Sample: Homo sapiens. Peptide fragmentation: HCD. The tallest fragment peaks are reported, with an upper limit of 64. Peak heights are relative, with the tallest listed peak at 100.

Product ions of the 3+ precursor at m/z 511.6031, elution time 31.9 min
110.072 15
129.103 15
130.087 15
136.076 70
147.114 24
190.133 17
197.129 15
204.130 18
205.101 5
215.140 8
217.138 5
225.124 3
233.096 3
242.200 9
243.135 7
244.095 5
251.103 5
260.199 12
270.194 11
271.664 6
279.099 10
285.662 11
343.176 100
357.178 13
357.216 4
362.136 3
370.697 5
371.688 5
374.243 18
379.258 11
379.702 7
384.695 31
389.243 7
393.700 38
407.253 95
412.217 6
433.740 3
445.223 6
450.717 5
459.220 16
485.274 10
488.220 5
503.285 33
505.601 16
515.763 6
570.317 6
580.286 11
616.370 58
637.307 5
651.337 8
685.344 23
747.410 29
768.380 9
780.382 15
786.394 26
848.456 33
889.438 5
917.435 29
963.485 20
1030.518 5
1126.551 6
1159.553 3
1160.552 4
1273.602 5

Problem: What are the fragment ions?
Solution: immonium H (110.072) | y1-18 (129.103) | y1-17 (130.087) | immonium Y (136.076) | y1 (147.114) | b3^2 (204.130) | internal-TM-28 (205.101) | internal-IE-28 (215.140) | internal-IE-18 (225.124) | internal-TM (233.096) | a2 (242.200) | internal-IE (243.135) | internal-EN (244.095) | internal-YD-28 (251.103) | y2 (260.199) | b2 (270.194) | internal-YD (279.099) | b4^2 (285.662) | b5^2 (343.176) | internal-IEN (357.178) | y3-17 (357.216) | y3 (374.243) | a3 (379.258) | b6-18^2 (384.695) | b3-18 (389.243) | b6^2 (393.700) | b3 (407.253) | b7^2 (459.220) | y4-18 (485.274) | internal-MIEN (488.220) | y4 (503.285) | p-18^3 (505.601) | b8^2 (515.763) | b4 (570.317) | b9^2 (580.286) | y5 (616.370) | b10^2 (637.307) | b5 (685.344) | y6 (747.410) | b6-18 (768.380) | b6 (786.394) | y7 (848.456) | a7 (889.438) | b7 (917.435) | y8 (963.485) | b8 (1030.518) | y9 (1126.551) | b9 (1159.553) | b10 (1273.602)

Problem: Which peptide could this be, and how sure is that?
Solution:
1. RIHYDTMIENLK [99%]

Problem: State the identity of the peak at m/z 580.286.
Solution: mz=580.286; ion=b9^2; description=the first 9 residues (RIHYDTMIE), charge 2+

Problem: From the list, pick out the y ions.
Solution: y1, y2, y3, y4, y5, y6, y7, y8 and y9.

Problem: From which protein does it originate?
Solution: LIM/homeobox protein Lhx6 (LHX6, Q9UPM6), residues 182 to 193.

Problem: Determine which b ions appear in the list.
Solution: b2, b3, b4, b5, b6, b7, b8, b9 and b10.